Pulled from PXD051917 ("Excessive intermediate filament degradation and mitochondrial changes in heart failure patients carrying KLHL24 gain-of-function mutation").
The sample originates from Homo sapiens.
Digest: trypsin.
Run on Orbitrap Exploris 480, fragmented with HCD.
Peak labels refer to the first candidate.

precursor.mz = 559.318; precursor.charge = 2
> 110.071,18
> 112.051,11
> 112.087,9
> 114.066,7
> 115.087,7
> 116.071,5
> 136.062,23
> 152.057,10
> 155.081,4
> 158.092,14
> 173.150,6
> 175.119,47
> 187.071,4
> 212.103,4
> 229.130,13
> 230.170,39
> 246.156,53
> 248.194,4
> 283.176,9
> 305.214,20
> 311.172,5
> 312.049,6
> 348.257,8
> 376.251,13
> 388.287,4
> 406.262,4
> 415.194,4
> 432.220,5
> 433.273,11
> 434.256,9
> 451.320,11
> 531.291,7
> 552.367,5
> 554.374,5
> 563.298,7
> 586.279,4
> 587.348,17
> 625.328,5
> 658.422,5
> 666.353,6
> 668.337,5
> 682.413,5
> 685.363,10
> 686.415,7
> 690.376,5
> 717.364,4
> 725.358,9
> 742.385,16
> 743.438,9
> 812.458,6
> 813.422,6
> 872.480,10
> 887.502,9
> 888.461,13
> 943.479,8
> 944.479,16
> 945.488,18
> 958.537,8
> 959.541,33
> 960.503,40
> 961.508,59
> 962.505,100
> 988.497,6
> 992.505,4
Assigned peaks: {"y1": 175.119, "y2": 246.156, "y4": 432.220, "y5": 531.291, "y7": 685.363, "y8": 742.385, "b1": 376.251, "b2": 433.273, "b4": 587.348, "b5": 686.415, "b6": 743.438, "b7": 872.480, "y1-NH3": 158.092, "y2-NH3": 229.130, "y4-NH3": 415.194, "y7-NH3": 668.337, "y8-NH3": 725.358, "a1": 348.257, "a5": 658.422, "GPG internal": 212.103, "GPGV internal": 311.172, "immonium R-NH3": 112.087, "tag ion": 305.214}
Candidates, best first:
#1 (tmtpro)-AGPGVGEAR: 0.99
Chemical formula: C41[13C]7H81N13[15N]2O15; Matched intensity: 35%; Bonds covered: 7 of 8; Protein match: Coiled-coil domain-containing protein 8 (CCDC8, Q9H0W5); Protein positions: 217-225; Taxon: Homo sapiens; Stretches of unproven order: P3-G4